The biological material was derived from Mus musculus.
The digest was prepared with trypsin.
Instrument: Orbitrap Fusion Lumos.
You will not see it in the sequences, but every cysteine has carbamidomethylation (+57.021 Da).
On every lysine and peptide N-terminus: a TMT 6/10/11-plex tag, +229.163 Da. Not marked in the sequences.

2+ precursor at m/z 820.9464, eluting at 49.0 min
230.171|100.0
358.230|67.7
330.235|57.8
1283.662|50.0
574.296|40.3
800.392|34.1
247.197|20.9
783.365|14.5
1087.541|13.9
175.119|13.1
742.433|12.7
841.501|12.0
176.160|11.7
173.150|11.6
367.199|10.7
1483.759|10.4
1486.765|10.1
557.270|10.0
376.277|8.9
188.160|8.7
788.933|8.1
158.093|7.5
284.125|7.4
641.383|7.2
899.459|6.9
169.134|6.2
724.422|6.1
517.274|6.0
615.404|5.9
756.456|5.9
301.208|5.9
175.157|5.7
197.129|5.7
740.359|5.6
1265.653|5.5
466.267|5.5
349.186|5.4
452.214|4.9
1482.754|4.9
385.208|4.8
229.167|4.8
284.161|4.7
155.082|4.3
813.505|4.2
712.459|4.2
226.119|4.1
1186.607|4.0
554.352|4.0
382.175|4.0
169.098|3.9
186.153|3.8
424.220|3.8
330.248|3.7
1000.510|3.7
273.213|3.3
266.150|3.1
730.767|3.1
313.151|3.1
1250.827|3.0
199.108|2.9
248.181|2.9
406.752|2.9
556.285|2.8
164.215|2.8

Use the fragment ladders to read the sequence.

Neutral precursor mass: 1639.878 Da, from m/z 820.9464 at charge 2+.

The y-ion series, read from the C-terminus, with a start of 19.018 (water plus a proton):
y1 175.119: +156.101 = R
y3 349.186: +174.067 = maybe S + S
y5 517.274: +168.088 = a gap that could be A + P
y6 574.296: +57.022 = G
y8 800.392: +226.096 = a gap that could be E + P
y9 899.459: +99.067 = V
y10 1000.510: +101.051 = T
y11 1087.541: +87.031 = S
y12 1186.607: +99.066 = V
y13 1283.662: +97.055 = P
Remaining mass between the last y ion and MH+: 357.22 = Q with the terminal +229.16

From a start of one proton (1.007), the b ions read from the N-terminal end:
b1 358.230: +357.223 = Q with the terminal +229.16
b3 554.352: +196.122 = a gap that could be P + V
b4 641.383: +87.031 = S
b5 742.433: +101.050 = T
b6 841.501: +99.068 = V

What the steps support is QPVSTV<gap 226.096>G<gap 168.088><gap 174.067>R; they leave the rest open.

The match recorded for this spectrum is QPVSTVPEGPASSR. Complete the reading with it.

The gap of 226.096 is PE, calculated 226.095.
The gap of 168.088 is PA, calculated 168.090.
The gap of 174.067 is SS, calculated 174.064.
The peptide's calculated mass is 1639.873 Da.

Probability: 0.99
Assigned peaks:
155.082,int(GP)
158.093,y(1)-NH3
169.098,int(PA)
169.134,int(PV-CO)
175.119,y(1)
197.129,int(PV)
226.119,int(GPA)
230.171,cleaved tag
266.150,int(PVS-H2O)
284.125,int(PEG)
284.161,int(PVS)
313.151,int(GPAS)
330.235,a(1)
349.186,y(3)
358.230,b(1)
385.208,int(PVST)
452.214,int(PEGPA)
517.274,y(5)
554.352,b(3)
556.285,y(6)-H2O
557.270,y(6)-NH3
574.296,y(6)
641.383,b(4)
724.422,b(5)-H2O
742.433,b(5)
783.365,y(8)-NH3
800.392,y(8)
813.505,a(6)
841.501,b(6)
899.459,y(9)
1000.510,y(10)
1087.541,y(11)
1186.607,y(12)
1265.653,y(13)-H2O
1283.662,y(13)